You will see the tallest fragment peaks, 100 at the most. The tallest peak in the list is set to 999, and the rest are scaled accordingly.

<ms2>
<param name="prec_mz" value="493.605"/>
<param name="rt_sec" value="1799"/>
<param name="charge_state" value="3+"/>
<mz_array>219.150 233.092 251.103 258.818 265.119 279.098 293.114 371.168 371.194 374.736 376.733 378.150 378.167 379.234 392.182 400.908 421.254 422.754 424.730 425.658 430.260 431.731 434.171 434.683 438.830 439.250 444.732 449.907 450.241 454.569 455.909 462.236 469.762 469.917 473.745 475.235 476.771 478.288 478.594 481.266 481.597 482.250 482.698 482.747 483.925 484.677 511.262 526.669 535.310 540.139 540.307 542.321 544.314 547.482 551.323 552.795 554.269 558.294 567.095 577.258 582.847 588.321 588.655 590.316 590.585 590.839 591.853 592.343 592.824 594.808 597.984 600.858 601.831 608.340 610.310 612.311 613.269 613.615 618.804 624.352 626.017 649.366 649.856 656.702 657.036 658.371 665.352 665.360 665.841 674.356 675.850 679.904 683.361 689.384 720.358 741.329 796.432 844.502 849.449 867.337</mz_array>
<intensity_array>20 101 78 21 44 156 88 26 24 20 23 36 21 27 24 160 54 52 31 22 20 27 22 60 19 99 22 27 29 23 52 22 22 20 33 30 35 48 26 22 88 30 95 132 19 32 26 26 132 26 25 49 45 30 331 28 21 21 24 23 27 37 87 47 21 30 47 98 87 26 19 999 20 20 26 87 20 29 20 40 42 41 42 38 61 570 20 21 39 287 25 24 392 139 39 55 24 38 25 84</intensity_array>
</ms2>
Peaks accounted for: y7 844.502, y7²⁺ 422.754, y9²⁺ 551.323, y10²⁺ 600.858, y10³⁺ 400.908, y11²⁺ 658.371, y11³⁺ 439.250, b2 279.098, b3 378.167, b10²⁺ 610.310, b11²⁺ 674.356, y8-NH3²⁺ 478.288, y9-H2O²⁺ 542.321, y10-H2O²⁺ 591.853, y10-NH3²⁺ 592.343, y11-H2O²⁺ 649.366, y11-NH3²⁺ 649.856, b11-H2O²⁺ 665.352, b11-NH3²⁺ 665.841, a2 251.103
Match: YDVEKNNSRIKL
Confidence: very strong
Mods: none; Molecular formula: C64H107N19O21; Backbone bonds with an ion: 6 of 11; Measured neutral mass: 1477.793 Da; Residues the ladder does not order: E4-K5, N6-I10

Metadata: Organism of origin: Homo sapiens. Digestion enzyme: none used. Instrument: LTQ Orbitrap Elite.